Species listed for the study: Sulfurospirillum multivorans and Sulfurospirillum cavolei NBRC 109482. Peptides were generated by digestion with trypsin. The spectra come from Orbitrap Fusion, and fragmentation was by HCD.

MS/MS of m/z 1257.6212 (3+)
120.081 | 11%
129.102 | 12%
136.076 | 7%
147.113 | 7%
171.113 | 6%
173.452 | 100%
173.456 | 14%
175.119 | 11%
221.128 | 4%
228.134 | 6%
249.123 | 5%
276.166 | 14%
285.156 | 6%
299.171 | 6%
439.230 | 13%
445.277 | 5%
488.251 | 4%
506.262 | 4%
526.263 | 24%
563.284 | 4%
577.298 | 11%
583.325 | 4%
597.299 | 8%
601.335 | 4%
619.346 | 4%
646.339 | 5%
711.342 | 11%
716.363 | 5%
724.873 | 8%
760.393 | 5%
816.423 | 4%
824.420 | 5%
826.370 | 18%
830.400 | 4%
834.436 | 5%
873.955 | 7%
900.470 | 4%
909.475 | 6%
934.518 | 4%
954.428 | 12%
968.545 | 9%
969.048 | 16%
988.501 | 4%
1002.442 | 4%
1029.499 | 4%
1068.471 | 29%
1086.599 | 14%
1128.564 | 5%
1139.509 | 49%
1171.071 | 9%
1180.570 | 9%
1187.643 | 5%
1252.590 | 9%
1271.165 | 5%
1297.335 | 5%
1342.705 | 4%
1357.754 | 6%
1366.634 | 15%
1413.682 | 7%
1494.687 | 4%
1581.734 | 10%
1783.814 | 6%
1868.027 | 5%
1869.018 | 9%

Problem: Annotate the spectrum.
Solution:
y1 +R	175.119
y2 +T	276.166
y3 +Y	439.230
y4 +S	526.263
y5 +A	597.299
y6 +N	711.342
y7 +D	826.370
y8 +Q	954.428
y9 +N	1068.471
y10 +A	1139.509
y11 +I	1252.590
y12 +N	1366.634
y13 +Q	1494.687
y14 +S	1581.734
y16 +TT	1783.814
b2 +GL	171.113
b5 +FST	506.262
b6 +L	619.346
b8 +NT	834.436
b5-H2O	488.251
b6-H2O	601.335
b7-NH3	716.363
b8-H2O	816.423
internal LN	228.134
internal ALN	299.171
Imm-F	120.081
Imm-Y	136.076

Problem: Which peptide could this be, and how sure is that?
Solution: GLFSTLNTGTSALNAAQVAVATTSQNIANQDNASYTR (prob. 99%)

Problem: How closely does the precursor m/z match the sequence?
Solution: With a calculated m/z of 1257.6242, the error comes to -2.4 ppm.

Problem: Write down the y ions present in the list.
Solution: y1, y2, y3, y4, y5, y6, y7, y8, y9, y10, y11, y12, y13, y14 and y16.

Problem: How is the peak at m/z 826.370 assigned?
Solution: It is y7 at m/z 826.370: the last 7 residues (DNASYTR), charge 1+.